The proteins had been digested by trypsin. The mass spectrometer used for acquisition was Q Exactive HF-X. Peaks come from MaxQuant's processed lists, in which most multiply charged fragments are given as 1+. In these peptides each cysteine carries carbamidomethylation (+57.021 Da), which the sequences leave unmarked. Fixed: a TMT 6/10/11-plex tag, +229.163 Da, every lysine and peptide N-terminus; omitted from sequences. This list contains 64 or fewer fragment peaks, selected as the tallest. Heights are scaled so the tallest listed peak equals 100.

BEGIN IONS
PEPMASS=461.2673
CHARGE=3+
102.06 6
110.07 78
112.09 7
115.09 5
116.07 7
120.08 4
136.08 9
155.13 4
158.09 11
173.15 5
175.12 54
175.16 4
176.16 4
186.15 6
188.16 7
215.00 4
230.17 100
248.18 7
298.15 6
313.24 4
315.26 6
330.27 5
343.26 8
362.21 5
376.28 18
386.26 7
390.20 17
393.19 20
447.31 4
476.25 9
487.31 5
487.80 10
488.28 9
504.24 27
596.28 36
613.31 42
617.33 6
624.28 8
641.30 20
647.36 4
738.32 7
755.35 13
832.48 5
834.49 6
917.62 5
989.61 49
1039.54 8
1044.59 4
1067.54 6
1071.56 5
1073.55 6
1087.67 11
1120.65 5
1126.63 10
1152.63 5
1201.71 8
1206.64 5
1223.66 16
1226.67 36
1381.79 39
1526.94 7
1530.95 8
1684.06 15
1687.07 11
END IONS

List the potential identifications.
ISKSDMSR
Confidence: high, 90%
Also possible: none

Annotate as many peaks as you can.
112.09 = imm. R-17, 158.09 = y1-17, 175.12 = y1, 230.17 = whole tag, 315.26 = a1, 343.26 = b1, 393.19 = y3, 989.61 = b5, 1039.54 = y7, 1120.65 = b6, 1381.79 = p

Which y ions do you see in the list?
y1, y3 and y7.

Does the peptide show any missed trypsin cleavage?
Missed sites: 1, after K3.